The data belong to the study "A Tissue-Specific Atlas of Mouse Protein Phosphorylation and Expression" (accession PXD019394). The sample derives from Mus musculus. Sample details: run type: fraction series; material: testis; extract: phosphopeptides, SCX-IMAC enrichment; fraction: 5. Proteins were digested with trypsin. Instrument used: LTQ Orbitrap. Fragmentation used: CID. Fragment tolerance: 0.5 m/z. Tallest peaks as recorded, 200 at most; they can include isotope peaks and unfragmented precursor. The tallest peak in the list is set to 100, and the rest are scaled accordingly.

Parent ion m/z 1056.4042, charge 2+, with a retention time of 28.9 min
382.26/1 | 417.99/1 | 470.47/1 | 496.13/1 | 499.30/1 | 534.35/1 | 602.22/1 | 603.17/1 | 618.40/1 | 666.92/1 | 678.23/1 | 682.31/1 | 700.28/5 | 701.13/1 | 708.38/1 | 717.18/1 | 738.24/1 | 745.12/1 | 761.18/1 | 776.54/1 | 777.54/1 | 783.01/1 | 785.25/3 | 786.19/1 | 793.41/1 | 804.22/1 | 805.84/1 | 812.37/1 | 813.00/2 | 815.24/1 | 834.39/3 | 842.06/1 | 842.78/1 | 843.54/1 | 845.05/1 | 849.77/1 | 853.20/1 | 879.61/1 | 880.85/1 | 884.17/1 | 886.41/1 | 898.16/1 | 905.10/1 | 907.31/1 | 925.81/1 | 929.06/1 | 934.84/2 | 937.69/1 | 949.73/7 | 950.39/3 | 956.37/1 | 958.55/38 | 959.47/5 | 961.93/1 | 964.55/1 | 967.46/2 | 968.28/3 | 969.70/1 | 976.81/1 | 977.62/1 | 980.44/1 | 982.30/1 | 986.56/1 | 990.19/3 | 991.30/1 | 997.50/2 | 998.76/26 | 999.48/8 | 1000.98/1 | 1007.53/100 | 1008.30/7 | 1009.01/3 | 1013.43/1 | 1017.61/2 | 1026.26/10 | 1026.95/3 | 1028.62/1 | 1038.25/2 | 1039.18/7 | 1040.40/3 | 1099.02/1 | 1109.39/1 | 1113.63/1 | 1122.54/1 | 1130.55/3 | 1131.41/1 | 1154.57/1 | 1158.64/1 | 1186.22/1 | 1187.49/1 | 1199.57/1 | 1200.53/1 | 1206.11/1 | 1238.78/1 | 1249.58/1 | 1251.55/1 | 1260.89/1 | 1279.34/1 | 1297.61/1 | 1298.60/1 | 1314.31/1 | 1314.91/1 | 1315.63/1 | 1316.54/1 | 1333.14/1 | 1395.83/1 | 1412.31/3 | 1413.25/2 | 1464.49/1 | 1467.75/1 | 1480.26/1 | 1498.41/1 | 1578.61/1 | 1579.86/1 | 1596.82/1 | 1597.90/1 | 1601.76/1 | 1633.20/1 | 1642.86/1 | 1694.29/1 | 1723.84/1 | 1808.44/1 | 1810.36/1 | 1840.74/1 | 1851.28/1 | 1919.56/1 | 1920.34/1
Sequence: SLEDSNSQRLS[+79.9663]DS[+79.9663]DNER (fairly confident)
Elemental formula: C74H124N26O42P2 | Calculated mass: 2110.7842 Da | Precursor error: +4.6 ppm | Bond coverage: 3 of 16 | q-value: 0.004 | Protein match: Testis expressed gene 16 (Tex16, F6Z198)
Fragment ions: 700.28 -> y5+ | 701.13 -> y5+ iso1 | 785.25 -> y13-H3PO4++ | 834.39 -> y13++ | 999.48 -> b9-H2O+ | 1007.53 -> prec-H3PO4++ | 1130.55 -> b10+ | 1131.41 -> b10+ iso1